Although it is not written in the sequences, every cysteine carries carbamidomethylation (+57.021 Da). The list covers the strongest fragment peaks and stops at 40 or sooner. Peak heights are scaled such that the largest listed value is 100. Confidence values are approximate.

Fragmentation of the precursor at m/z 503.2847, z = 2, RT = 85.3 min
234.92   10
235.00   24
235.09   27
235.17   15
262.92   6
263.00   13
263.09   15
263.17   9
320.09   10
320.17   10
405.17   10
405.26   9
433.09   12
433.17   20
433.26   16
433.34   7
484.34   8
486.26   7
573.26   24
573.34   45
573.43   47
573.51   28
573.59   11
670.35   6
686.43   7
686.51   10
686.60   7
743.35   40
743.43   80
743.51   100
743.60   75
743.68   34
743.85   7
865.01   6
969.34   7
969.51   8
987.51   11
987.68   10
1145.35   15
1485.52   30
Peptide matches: {"DFGIEALIK": "55%"}
Neutral mass: 1004.555 Da
Marked peaks: 743.51: y7, 573.43: y5, 235.09: a2, 433.17: b4, 263.09: b2, 405.17: a4, 320.09: b3, 686.51: y6

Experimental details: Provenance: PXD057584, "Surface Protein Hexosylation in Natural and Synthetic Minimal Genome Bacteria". Species in the dataset: Mycoplasmoides genitalium G37 and Mycoplasma mycoides subsp. capri str. GM12. Digest: trypsin. MS used: LTQ Orbitrap Velos Pro. Low-resolution MS/MS; allow 0.5 m/z on fragment masses.